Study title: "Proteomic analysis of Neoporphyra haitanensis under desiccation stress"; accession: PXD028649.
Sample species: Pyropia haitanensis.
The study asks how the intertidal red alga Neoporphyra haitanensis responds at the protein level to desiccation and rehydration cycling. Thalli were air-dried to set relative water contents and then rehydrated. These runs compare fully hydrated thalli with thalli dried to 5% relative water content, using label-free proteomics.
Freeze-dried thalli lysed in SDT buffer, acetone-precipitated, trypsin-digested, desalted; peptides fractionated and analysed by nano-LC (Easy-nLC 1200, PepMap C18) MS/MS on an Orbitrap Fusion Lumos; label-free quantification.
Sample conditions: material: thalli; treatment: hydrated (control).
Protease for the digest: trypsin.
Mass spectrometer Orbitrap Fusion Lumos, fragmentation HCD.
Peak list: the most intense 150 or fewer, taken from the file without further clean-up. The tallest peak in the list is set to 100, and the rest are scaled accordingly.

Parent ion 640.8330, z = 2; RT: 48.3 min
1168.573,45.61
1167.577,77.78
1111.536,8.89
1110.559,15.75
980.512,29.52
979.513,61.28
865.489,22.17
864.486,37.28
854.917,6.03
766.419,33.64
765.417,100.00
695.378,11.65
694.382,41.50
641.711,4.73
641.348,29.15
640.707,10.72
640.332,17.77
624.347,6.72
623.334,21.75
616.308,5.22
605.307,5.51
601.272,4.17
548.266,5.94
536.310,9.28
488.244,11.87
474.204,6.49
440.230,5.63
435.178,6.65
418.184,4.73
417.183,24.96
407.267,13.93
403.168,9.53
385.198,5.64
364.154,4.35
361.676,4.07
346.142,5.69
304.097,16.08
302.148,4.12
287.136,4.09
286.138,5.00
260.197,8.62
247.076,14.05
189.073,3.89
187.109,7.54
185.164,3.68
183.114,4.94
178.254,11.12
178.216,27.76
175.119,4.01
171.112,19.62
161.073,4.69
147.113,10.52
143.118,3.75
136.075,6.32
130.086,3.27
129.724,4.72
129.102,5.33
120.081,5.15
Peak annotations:
y(7)	765.417
y(11)	1167.577
y(9)	979.513
y(11) M+1	1168.573
y(6)	694.382
y(8)	864.486
y(7) M+1	766.419
y(9) M+1	980.512
b(4)	417.183
y(8) M+1	865.489
y(5)	623.334
b(2)	171.112
internal-GMD	304.097
y(10)	1110.559
internal-MD	247.076
y(3)	407.267
y(6) M+1	695.378
y(1)	147.113
internal-GMDV	403.168
y(4)	536.310
y(2)	260.197
internal-MDV	346.142
y(1)-H2O	129.102
imm. F	120.081
b(4) M+1	418.184
internal-SEF	364.154
b(3)	302.148
a(2)	143.118
y(1)-NH3	130.086
What it could be:
* IGMDVAASEFLK (confident, 99%)
Modifications: none
Calculated monoisotopic mass: 1279.6482 Da
Precursor error: +2.5 ppm
Matched intensity: 74%
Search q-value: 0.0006
Precursor neutral mass: 1279.651 Da
Stretches of unproven order: none